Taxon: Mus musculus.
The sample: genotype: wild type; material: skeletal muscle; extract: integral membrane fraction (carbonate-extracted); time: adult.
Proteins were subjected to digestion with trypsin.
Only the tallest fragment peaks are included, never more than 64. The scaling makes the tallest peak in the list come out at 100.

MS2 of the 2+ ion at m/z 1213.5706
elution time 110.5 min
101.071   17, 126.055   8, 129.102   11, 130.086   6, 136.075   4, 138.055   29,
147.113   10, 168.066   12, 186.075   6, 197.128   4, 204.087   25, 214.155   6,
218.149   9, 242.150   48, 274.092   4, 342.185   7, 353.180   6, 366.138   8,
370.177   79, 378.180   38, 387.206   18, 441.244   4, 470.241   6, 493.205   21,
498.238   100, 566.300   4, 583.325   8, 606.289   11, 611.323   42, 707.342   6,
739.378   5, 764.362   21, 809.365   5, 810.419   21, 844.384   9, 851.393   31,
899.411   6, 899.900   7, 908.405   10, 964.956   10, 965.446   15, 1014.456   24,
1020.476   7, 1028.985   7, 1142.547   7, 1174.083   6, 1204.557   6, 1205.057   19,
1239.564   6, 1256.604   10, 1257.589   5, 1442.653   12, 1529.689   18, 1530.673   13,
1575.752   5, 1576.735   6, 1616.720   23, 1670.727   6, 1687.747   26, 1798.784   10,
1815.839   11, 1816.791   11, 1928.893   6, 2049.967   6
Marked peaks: 498.238 b4 | 370.177 b3 | 242.150 internal LQ | 611.323 b5 | 378.180 y3 | 851.393 y8 | 1687.747 y16 | 1014.456 y9 | 1616.720 y15 | 810.419 b7 | 493.205 y4 | 764.362 y7 | 1205.057 p-NH3 2+ | 1529.689 y14 | 101.071 imm. Q | 1442.653 y13 | 129.102 y1-H2O | 1815.839 y17 | 606.289 y5 | 1798.784 y17-NH3 | 908.405 y17 2+ | 147.113 y1 | 1256.604 y11 | 964.956 y18 2+ | 218.149 y2 | 844.384 y16 2+ | 583.325 a5 | 1020.476 y19-NH3 2+ | 1142.547 y10 | 1028.985 y19 2+ | 342.185 a3 | 899.900 y17-NH3 2+ | 707.342 y6 | 470.241 a4 | 214.155 internal LQ-CO | 899.411 y17-H2O 2+ | 130.086 y1-NH3 | 1239.564 y11-NH3 | 1670.727 y16-NH3 | 1928.893 y18 | 1204.557 p-H2O 2+ | 739.378 b6 | 1575.752 b14 | 136.075 imm. Y | 441.244 internal QIQA
Interpretation: C(pyrocam)LLQIQASSGENKYSGTLDC(cam)AK - favoured, 70%
Observed mass: 2425.127 Da